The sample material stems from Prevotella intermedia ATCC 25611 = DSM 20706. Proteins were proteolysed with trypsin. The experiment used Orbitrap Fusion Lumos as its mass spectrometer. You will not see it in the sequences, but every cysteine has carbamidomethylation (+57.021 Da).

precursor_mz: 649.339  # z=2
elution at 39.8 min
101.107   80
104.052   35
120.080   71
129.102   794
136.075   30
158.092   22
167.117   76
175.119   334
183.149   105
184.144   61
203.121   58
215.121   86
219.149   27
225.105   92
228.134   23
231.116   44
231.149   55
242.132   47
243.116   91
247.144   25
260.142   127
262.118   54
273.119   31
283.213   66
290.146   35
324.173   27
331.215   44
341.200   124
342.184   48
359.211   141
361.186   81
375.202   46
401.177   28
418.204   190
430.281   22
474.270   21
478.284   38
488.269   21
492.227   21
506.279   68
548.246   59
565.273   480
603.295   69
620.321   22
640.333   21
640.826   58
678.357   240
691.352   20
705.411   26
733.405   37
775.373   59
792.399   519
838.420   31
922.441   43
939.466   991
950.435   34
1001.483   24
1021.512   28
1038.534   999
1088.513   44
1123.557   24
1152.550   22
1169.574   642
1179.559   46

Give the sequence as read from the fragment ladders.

The precursor at m/z 649.339 with charge 2+ has a neutral mass of 1296.663 Da.

y fragments, read from the C-terminus, starting with one water and one proton (19.018):
y1 175.119: +156.101 = R
y2 290.146: +115.027 = D
y3 361.186: +71.040 = A
y4 418.204: +57.018 = G
y5 565.273: +147.069 = F
y6 678.357: +113.084 = L/I
y7 792.399: +114.042 = N
y8 939.466: +147.067 = F
y9 1038.534: +99.068 = V
y10 1169.574: +131.040 = M
What remains between the final y ion and the whole peptide (MH+)? 128.10 = K

Stepping through the b ions from the N-terminus, beginning from a proton (1.007):
b2 260.142: +259.135 = a gap that could be K + M
b3 359.211: +99.069 = V
b4 506.279: +147.068 = F
b5 620.321: +114.042 = N
b6 733.405: +113.084 = L/I
b(n) 1123.557: +390.152 = residues not identified by this step
Taking water and the last b ion from MH+ leaves 156.10 = R

Matched to KMVFNIFGADR, 1296.665 Da calc. The mass differences alone cannot distinguish L from I.

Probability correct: 99%
Annotated peaks: 175.119 [y(1)] | 290.146 [y(2)] | 361.186 [y(3)] | 418.204 [y(4)] | 565.273 [y(5)] | 678.357 [y(6)] | 792.399 [y(7)] | 939.466 [y(8)] | 1038.534 [y(9)] | 1169.574 [y(10)] | 260.142 [b(2)] | 359.211 [b(3)] | 506.279 [b(4)] | 620.321 [b(5)] | 733.405 [b(6)] | 1123.557 [b(10)] | 158.092 [y(1)-NH3] | 273.119 [y(2)-NH3] | 401.177 [y(4)-NH3] | 548.246 [y(5)-NH3] | 775.373 [y(7)-NH3] | 922.441 [y(8)-NH3] | 1021.512 [y(9)-NH3] | 1152.550 [y(10)-NH3] | 242.132 [b(2)-H2O] | 243.116 [b(2)-NH3] | 341.200 [b(3)-H2O] | 342.184 [b(3)-NH3] | 488.269 [b(4)-H2O] | 603.295 [b(5)-NH3] | 101.107 [a(1)] | 331.215 [a(3)] | 478.284 [a(4)] | 705.411 [a(6)] | 640.333 [p-H2O++] | 640.826 [p-NH3++] | 203.121 [internal-MV-CO] | 219.149 [internal-VF-CO] | 228.134 [internal-NI] | 231.116 [internal-MV] | 247.144 [internal-VF] | 262.118 [internal-FN] | 375.202 [internal-FNI] | 474.270 [internal-VFNI] | 492.227 [internal-MVFN] | 104.052 [imm M] | 120.080 [imm F]